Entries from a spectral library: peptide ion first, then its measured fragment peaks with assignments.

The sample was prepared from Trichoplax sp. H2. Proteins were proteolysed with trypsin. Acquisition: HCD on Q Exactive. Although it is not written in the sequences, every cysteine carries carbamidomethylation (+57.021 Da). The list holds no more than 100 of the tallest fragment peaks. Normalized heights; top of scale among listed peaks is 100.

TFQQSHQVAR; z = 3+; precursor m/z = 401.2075
83.061	2	?
84.045	24	Imm-Q-17
84.081	8	?
86.097	7	?
96.757	4	?
101.071	25	Imm-Q
102.055	1	?
110.072	15	Imm-H
112.087	1	Imm-R-17
120.081	54	Imm-F
120.090	1	?
128.082	3	?
129.066	6	?
129.102	9	?
130.086	1	?
136.076	1	?
146.092	4	?
147.113	2	?
158.095	5	y1-17
160.112	1	?
165.102	9	?
175.119	19	y1
176.107	7	?
177.102	7	?
186.092	1	?
186.124	1	?
197.103	1	internal-SH-28
203.118	6	?
211.118	5	?
216.098	1	internal-QS
221.128	100	a2
221.160	1	?
222.087	1	?
225.097	4	internal-SH
239.114	7	?
240.097	6	?
240.134	1	?
246.156	11	y2
249.098	1	?
249.123	6	b2
257.124	1	internal-QQ
259.107	2	?
266.125	1	internal-HQ
276.133	5	internal-FQ
288.157	1	?
305.674	12	y5^2+
312.498	2	?
336.130	1	?
345.224	14	y3
349.190	8	y6^2+
353.157	2	internal-QSH
391.684	1	?
395.204	1	prec-18^3+
404.214	7	y7-18^2+
404.708	14	y7-17^2+
413.220	1	y7^2+
418.995	5	?
436.192	5	?
456.258	1	y4-17
459.237	3	?
459.730	9	?
460.224	8	?
464.188	5	?
468.244	32	y8-18^2+
468.737	40	y8-17^2+
473.282	20	y4
477.249	1	y8^2+
481.216	1	internal-QQSH
533.265	1	?
592.245	3	?
610.342	7	y5
691.311	1	?
697.374	18	y6
762.348	1	?
825.428	9	y7
Match probability: 99%

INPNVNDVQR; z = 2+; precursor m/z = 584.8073
84.045	3	Imm-Q-17
84.081	30	?
86.097	100	Imm-L/I
87.056	5	Imm-N
87.095	2	?
93.570	1	?
96.757	7	?
97.215	1	?
101.071	3	Imm-Q
101.108	2	?
102.055	3	?
110.071	8	?
120.081	8	?
125.107	3	?
129.102	38	?
130.086	22	?
136.076	20	?
138.055	3	?
141.065	6	?
147.113	39	?
155.118	3	?
157.097	2	?
167.080	2	?
169.061	3	?
173.091	6	?
173.128	14	?
175.119	12	y1
183.112	11	?
186.087	6	?
195.088	2	?
200.139	16	a2
201.087	2	?
201.123	14	?
211.108	8	b2-17
212.103	16	?
217.136	2	?
218.150	27	?
228.134	20	b2
240.133	3	?
244.165	18	?
249.159	2	?
265.118	6	?
288.134	2	?
293.111	2	?
303.176	3	y2
311.171	6	internal-PNV
331.235	12	?
357.250	2	?
375.134	1	?
402.245	8	y3
430.303	5	?
462.732	2	y8-17^2+
463.238	2	y8-17^2+ M+1
471.245	23	y8^2+
484.275	10	?
492.158	3	?
518.776	2	?
527.788	17	?
543.376	2	?
549.278	2	?
553.231	3	?
575.819	6	?
624.267	3	?
625.274	3	?
631.316	14	y5
637.309	3	?
680.452	2	?
681.443	2	?
711.837	5	?
724.346	3	?
730.378	6	y6
737.351	6	?
738.356	7	?
767.337	2	?
796.468	2	?
812.434	2	?
836.423	3	?
837.421	11	?
844.427	3	y7
925.472	2	?
941.479	18	y8
950.509	3	?
967.522	3	?
968.541	2	?
1054.554	6	?
Match probability: 99%

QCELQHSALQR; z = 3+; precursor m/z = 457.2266
70.066	17	?
72.081	18	?
74.061	8	?
81.103	2	?
83.061	3	?
84.045	63	Imm-E-18
84.050	2	?
84.081	22	?
86.097	60	Imm-L/I
87.056	2	?
88.040	2	?
96.757	9	?
101.071	32	a1
102.055	14	Imm-E
110.071	100	Imm-H
120.081	8	?
128.082	2	?
129.066	48	?
129.102	28	?
130.086	8	?
131.118	4	?
133.043	3	Imm-C(cam)
136.076	12	?
143.118	2	?
146.093	2	?
147.112	12	?
158.093	3	y1-17
160.787	2	?
173.056	3	?
173.128	3	?
173.761	2	?
175.119	24	y1
180.077	3	?
181.060	4	?
186.124	2	?
196.117	2	?
197.126	2	?
215.139	5	?
221.103	4	?
225.098	9	internal-HS
227.046	2	?
230.606	2	?
231.113	8	?
240.135	3	?
242.149	4	internal-LQ
244.074	15	?
247.108	2	?
248.859	3	?
249.098	5	?
271.146	2	?
272.070	18	b2-17
290.081	4	internal-CE
303.180	2	y2
310.102	3	?
347.192	3	y6-18^2+
356.200	16	y6^2+
375.669	3	?
379.213	2	?
399.218	4	?
400.126	4	b3-18
401.110	3	b3-17
401.724	11	?
402.707	2	?
411.223	15	y7-18^2+
411.718	9	y7-17^2+
416.262	8	y3
439.544	8	?
445.216	8	?
445.552	10	?
447.744	3	?
448.226	2	?
451.221	5	prec-18^3+
476.770	3	y8^2+
487.297	14	y4
513.215	4	b4-18
532.287	3	y9-18^2+
541.282	3	?
543.173	2	?
574.329	34	y5
641.270	5	b5-18
711.385	9	y6
736.134	2	?
740.221	2	?
769.957	2	?
895.688	2	?
Match probability: 99%

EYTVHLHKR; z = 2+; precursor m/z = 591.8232
84.081	31	Imm-K-17
86.097	8	Imm-L/I
93.977	5	?
96.754	10	?
96.760	9	?
110.072	75	Imm-H
112.088	7	Imm-R-17
129.102	45	?
136.076	9	Imm-Y
147.113	6	?
163.741	5	?
166.060	7	?
173.129	10	?
175.119	87	y1
181.108	5	?
192.077	5	?
209.103	44	?
224.132	5	?
247.107	19	?
251.150	7	internal-HL
265.117	69	a2
266.162	5	internal-HK
293.112	24	b2
303.214	11	y2
337.160	5	?
345.710	61	y5^2+
358.137	9	?
376.150	45	b3-18
379.004	5	?
394.159	22	b3
395.244	25	y6^2+
440.273	54	y3
445.767	34	y7^2+
475.220	8	b4-18
494.915	6	?
527.301	9	y8^2+
549.705	5	?
553.355	51	y4
582.820	51	prec-18^2+
583.313	30	prec-17^2+
612.274	20	b5-18
630.287	7	b5
690.416	100	y5
743.372	6	b6
789.477	29	y6
890.532	28	y7
1008.512	7	b8
Match probability: 99%

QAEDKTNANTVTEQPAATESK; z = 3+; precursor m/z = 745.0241
154.096	4	?
155.081	7	?
172.109	12	a2
173.128	4	?
182.093	3	b2-18
183.077	4	b2-17
183.112	3	?
200.102	5	b2
203.102	4	internal-TE-28
216.098	4	internal-TN
231.097	19	internal-TE
234.144	15	y2
352.185	15	y7^2+
359.158	6	internal-TEQ
363.187	5	y3
407.205	5	y8-18^2+
464.233	14	y4
470.221	4	internal-PAATE
502.208	4	?
510.722	4	?
519.235	5	?
519.731	29	?
528.239	7	b10-18^2+
528.737	24	b10-17^2+
535.271	12	y5
555.265	7	?
569.761	5	?
606.300	8	?
611.280	6	?
679.331	4	y13-18^2+
685.351	5	y7-18
703.360	100	y7
733.015	4	?
814.394	15	?
831.417	4	y8
960.461	18	y9
1061.507	50	y10
1160.585	4	y11
1467.409	4	?
Match probability: 99%